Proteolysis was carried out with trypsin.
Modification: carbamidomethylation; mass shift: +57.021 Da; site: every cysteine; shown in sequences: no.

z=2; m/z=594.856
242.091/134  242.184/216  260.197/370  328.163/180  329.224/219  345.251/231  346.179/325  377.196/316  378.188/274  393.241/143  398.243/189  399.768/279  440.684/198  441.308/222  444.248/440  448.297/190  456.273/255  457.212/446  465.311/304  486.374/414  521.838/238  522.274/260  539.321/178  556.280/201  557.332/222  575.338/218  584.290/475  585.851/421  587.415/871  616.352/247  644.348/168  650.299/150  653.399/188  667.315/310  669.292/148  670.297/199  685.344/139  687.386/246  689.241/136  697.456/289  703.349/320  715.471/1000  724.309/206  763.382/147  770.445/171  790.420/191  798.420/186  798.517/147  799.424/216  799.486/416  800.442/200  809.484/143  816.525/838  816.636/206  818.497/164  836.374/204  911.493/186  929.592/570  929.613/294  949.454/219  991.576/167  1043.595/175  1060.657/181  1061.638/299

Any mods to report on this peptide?
No, none.

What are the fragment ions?
- 260.197: y2 +LK
- 486.374: y4 +LL
- 587.415: y5 +T
- 715.471: y6 +Q
- 816.525: y7 +T
- 929.613: y8 +L
- 465.311: y8++
- 1060.657: y9 +M
- 703.349: b6
- 697.456: y6-H2O
- 798.517: y7-H2O
- 799.486: y7-NH3
- 399.768: y7-H2O++
- 242.091: b2-H2O
- 457.212: b4-NH3
- 584.290: b5-H2O
- 685.344: b6-H2O
- 798.420: b7-H2O
- 911.493: b8-H2O
- 585.851: parent-H2O++
- 441.308: internal-TLLL
- 444.248: internal-LTQT

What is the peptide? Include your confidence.
QMLTQTLLLK
Confidence: 0.99
Next best: nothing close

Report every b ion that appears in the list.
b6.